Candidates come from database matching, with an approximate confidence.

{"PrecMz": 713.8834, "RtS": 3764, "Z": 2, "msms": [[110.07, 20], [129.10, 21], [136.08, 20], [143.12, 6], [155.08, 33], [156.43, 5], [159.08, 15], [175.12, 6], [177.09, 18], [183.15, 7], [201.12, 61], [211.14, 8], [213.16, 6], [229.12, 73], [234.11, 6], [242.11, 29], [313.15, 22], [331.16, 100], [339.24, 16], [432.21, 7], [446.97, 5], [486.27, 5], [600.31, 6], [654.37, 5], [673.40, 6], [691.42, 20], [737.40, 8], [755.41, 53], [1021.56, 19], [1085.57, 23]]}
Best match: DLIPLKM[Oxidation]PATPGSA (confidence 0.99)
Mods: oxidation on M7; Molecular formula: C63H107N15O20S; Theoretical neutral mass: 1425.7538 Da; Precursor mass error: -1.1 ppm; Matched intensity: 67%; Backbone bonds with an ion: 6 of 13; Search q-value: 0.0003; Measured neutral mass: 1425.752 Da
What each peak is: {"int. PG": 155.08, "y(2)-H2O": 159.08, "y(2)": 177.09, "int. IP-CO": 183.15, "a(2)": 201.12, "int. IP": 211.14, "b(2)": 229.12, "y(3)": 234.11, "int. PGS": 242.11, "y(4)-H2O": 313.15, "y(4)": 331.16, "int. PLK": 339.24, "y(5)": 432.21, "int. PLKM[Oxidation]": 486.27, "y(11)": 1085.57}

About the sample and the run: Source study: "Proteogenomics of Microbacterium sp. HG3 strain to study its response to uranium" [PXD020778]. Sample species: Microbacterium sp. The digestion used trypsin. The instrument was Q Exactive HF.